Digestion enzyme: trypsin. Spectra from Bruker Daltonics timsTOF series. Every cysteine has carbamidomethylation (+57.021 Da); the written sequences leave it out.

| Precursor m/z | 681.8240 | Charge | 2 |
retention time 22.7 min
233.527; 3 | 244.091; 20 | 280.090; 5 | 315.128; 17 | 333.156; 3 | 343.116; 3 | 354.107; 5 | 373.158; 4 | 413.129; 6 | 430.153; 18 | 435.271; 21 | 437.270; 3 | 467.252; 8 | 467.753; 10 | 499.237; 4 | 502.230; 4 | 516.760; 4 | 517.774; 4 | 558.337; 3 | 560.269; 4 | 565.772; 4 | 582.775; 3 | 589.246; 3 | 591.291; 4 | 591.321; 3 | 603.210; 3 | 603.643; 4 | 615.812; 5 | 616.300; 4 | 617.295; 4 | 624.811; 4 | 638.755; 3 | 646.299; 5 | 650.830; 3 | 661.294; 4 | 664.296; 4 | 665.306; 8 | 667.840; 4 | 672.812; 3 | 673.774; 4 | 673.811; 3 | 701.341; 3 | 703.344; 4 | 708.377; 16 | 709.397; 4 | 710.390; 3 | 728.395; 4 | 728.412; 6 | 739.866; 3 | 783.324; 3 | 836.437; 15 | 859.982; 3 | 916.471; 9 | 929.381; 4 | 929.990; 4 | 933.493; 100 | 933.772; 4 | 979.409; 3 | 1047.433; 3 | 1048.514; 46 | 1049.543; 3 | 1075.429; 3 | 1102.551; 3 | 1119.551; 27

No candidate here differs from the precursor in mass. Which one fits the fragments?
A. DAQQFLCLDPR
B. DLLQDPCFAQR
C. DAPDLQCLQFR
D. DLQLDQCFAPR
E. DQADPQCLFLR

E. Looking at matched b and y ions, we get 3 for A, 0 for B, 0 for C, 0 for D and 10 for E.

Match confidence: 0.99
Fragment annotation: 435.271: y3; 708.377: y5; 836.437: y6; 933.493: y7; 467.252: y7²⁺; 1048.514: y8; 1119.551: y9; 244.091: b2; 315.128: b3; 430.153: b4; 1075.429: b9; 916.471: y7-NH3; 413.129: b4-NH3; 672.812: precursor-H2O²⁺; 646.299: int. PQCLF